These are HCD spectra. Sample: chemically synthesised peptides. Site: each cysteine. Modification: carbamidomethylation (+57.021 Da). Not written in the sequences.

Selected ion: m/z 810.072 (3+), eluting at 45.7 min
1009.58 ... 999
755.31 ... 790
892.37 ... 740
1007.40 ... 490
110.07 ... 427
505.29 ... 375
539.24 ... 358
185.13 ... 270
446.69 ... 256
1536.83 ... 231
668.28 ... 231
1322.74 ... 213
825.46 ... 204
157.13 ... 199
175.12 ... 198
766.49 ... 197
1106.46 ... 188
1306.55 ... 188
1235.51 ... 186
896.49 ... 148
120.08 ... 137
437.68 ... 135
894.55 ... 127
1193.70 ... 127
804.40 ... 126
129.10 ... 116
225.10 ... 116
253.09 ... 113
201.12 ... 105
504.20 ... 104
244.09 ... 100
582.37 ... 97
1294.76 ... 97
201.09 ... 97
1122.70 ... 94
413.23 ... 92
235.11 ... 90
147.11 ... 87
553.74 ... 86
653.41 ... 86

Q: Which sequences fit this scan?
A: LALQRALQDIAEVDHSEGCFR, 99%

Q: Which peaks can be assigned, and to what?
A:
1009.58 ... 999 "b9"
755.31 ... 790 "y6"
892.37 ... 740 "y7"
1007.40 ... 490 "y8"
110.07 ... 427 "immonium H"
505.29 ... 375 "b9++"
539.24 ... 358 "y4"
185.13 ... 270 "b2"
446.69 ... 256 "y7++"
1536.83 ... 231 "b14"
668.28 ... 231 "y5"
1322.74 ... 213 "b12"
825.46 ... 204 "?"
157.13 ... 199 "a2"
175.12 ... 198 "y1"
766.49 ... 197 "b7"
1106.46 ... 188 "y9"
1306.55 ... 188 "y11"
1235.51 ... 186 "y10"
896.49 ... 148 "?"
120.08 ... 137 "immonium F"
437.68 ... 135 "y7-H2O++"
894.55 ... 127 "b8"
1193.70 ... 127 "b11"
804.40 ... 126 "p-NH3+++"
129.10 ... 116 "?"
225.10 ... 116 "int(HS)"
253.09 ... 113 "int(DH)"
201.12 ... 105 "?"
504.20 ... 104 "y8++"
244.09 ... 100 "int(QD)"
582.37 ... 97 "b5"
1294.76 ... 97 "?"
201.09 ... 97 "int(AE)"
1122.70 ... 94 "?"
413.23 ... 92 "?"
235.11 ... 90 "?"
147.11 ... 87 "?"
553.74 ... 86 "y9++"
653.41 ... 86 "b6"